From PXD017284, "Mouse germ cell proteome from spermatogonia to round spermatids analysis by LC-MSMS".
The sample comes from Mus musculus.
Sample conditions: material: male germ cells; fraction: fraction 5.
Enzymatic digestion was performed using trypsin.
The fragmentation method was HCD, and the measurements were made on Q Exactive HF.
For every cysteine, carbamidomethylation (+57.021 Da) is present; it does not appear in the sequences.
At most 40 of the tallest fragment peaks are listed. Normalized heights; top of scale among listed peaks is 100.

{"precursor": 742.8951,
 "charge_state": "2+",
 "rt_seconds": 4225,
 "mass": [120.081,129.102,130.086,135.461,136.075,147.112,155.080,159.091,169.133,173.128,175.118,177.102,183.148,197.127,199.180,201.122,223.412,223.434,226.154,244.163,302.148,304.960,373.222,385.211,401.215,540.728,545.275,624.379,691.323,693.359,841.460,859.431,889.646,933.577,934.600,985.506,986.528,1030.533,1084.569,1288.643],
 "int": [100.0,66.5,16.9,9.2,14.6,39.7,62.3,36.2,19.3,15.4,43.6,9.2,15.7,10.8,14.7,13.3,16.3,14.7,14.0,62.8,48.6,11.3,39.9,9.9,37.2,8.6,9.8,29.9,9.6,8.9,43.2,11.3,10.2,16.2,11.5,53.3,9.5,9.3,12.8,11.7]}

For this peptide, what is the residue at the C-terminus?
K = lysine.

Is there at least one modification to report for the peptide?
The answer is no.

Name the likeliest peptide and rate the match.
VPGFVGSPLAAMNPK (prob. 0.99)

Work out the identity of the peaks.
147.112,y1
244.163,y2
841.460,y8
985.506,y10
1084.569,y11
1288.643,y13
693.359,y14^2
197.127,b2
401.215,b4
129.102,y1-18
130.086,y1-17
169.133,a2
226.154,a3
373.222,a4
155.080,internal PG
302.148,internal PGF
120.081,immonium F

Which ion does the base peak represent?
m/z 120.081: immonium F, the immonium ion of phenylalanine.

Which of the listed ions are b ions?
b2 and b4.

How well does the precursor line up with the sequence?
The theoretical value, m/z 742.9001, yields a relative error of -6.8 ppm.